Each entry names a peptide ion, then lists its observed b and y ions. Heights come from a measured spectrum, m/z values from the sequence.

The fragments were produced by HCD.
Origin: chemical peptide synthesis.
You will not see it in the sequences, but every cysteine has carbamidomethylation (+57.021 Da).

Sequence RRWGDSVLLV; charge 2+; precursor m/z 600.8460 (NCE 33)
<peaks>
(118.086, 8) (y1)
(231.170, 19) (y2)
(336.172, 99) (b5++)
(344.254, 3) (y3)
(379.688, 25) (b6++)
(429.222, 36) (b7++)
(485.764, 100) (b8++)
(542.307, 47) (b9++)
(556.310, 2) (b4)
(671.337, 11) (b5)
(857.438, 8) (b7)
(970.522, 13) (b8)
</peaks>

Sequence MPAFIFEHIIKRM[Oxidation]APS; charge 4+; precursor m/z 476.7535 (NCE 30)
<peaks>
(106.050, 16) (y1)
(203.103, 63) (y2)
(229.101, 7) (b2)
(300.138, 5) (b3)
(356.871, 6) (y9+++)
(409.731, 9) (y7++)
(447.206, 8) (b4)
(466.273, 14) (y8++)
(486.603, 6) (y12+++)
(534.803, 45) (y9++)
(535.625, 13) (y13+++)
(577.276, 6) (y5)
(591.655, 83) (y15+++)
(599.324, 22) (y10++)
(600.318, 9) (b10++)
(600.321, 9) (b15+++)
(672.858, 91) (y11++)
(705.371, 21) (y6)
(729.400, 77) (y12++)
(802.935, 100) (y13++)
(818.455, 27) (y7)
(838.453, 83) (y14++)
(931.539, 11) (y8)
(1068.598, 6) (y9)
</peaks>

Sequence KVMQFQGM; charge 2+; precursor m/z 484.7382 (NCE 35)
<peaks>
(150.058, 100) (y1)
(207.080, 74) (y2)
(228.171, 9) (b2)
(244.138, 2) (b4++)
(317.673, 2) (b5++)
(335.138, 9) (y3)
(359.211, 22) (b3)
(381.702, 1) (b6++)
(410.213, 3) (b7++)
(482.207, 5) (y4)
(487.270, 31) (b4)
(610.265, 1) (y5)
(634.338, 16) (b5)
(762.397, 7) (b6)
(819.418, 5) (b7)
</peaks>

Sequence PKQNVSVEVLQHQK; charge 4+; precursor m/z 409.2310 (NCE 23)
<peaks>
(147.113, 12) (y1)
(275.171, 6) (y2)
(284.166, 13) (b5++)
(327.190, 8) (y5++)
(327.682, 9) (b6++)
(376.724, 10) (y6++)
(377.216, 5) (b7++)
(412.230, 12) (y3)
(441.246, 16) (y7++)
(441.738, 22) (b8++)
(468.257, 6) (b4)
(470.256, 5) (y12+++)
(490.780, 32) (y8++)
(512.955, 7) (y13+++)
(534.296, 100) (y9++)
(540.289, 11) (y4)
(653.373, 14) (y5)
(654.357, 5) (b6)
(752.441, 8) (y6)
(881.484, 6) (y7)
(882.468, 4) (b8)
</peaks>

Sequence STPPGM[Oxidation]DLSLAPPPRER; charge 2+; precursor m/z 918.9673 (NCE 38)
<peaks>
(175.119, 82) (y1)
(511.791, 17) (y9++)
(568.333, 65) (y10++)
(654.368, 22) (y5)
(751.421, 100) (y6)
(822.458, 36) (y7)
(935.542, 16) (y8)
(1022.574, 26) (y9)
(1135.658, 37) (y10)
</peaks>

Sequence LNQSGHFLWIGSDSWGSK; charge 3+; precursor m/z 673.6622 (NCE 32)
<peaks>
(147.113, 11) (y1)
(228.134, 16) (b2)
(234.145, 6) (y2)
(291.166, 18) (y3)
(392.690, 2) (b7++)
(412.183, 2) (y8++)
(468.725, 3) (y9++)
(477.246, 12) (y4)
(500.246, 4) (b5)
(542.272, 10) (b9++)
(564.278, 15) (y5)
(637.305, 9) (b6)
(679.305, 9) (y6)
(728.354, 4) (b13++)
(766.337, 12) (y7)
(784.374, 18) (b7)
(823.358, 100) (y8)
(896.426, 3) (y16++)
(897.458, 23) (b8)
(936.442, 26) (y9)
(953.448, 6) (y17++)
(1083.537, 15) (b9)
(1122.521, 14) (y10)
(1235.605, 4) (y11)
(1382.674, 5) (y12)
</peaks>

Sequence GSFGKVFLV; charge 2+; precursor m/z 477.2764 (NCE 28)
<peaks>
(118.086, 100) (y1)
(145.061, 24) (b2)
(231.170, 41) (y2)
(288.661, 1) (b6++)
(292.129, 2) (b3)
(349.151, 5) (b4)
(362.195, 3) (b7++)
(378.239, 3) (y3)
(405.250, 22) (y7++)
(418.737, 2) (b8++)
(448.766, 1) (y8++)
(477.246, 22) (b5)
(576.314, 27) (b6)
(605.402, 5) (y5)
(662.424, 52) (y6)
(723.382, 92) (b7)
(809.492, 25) (y7)
(836.466, 48) (b8)
</peaks>

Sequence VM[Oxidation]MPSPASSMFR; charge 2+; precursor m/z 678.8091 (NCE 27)
<peaks>
(175.119, 2) (y1)
(247.111, 62) (b2)
(322.187, 1) (y2)
(378.152, 18) (b3)
(398.195, 4) (y7++)
(441.711, 1) (y8++)
(490.237, 9) (y9++)
(540.260, 2) (y4)
(555.757, 22) (y10++)
(562.236, 1) (b5)
(627.292, 2) (y5)
(629.275, 3) (y11++)
(698.329, 2) (y6)
(795.382, 14) (y7)
(882.414, 8) (y8)
(979.467, 100) (y9)
(1110.507, 46) (y10)
</peaks>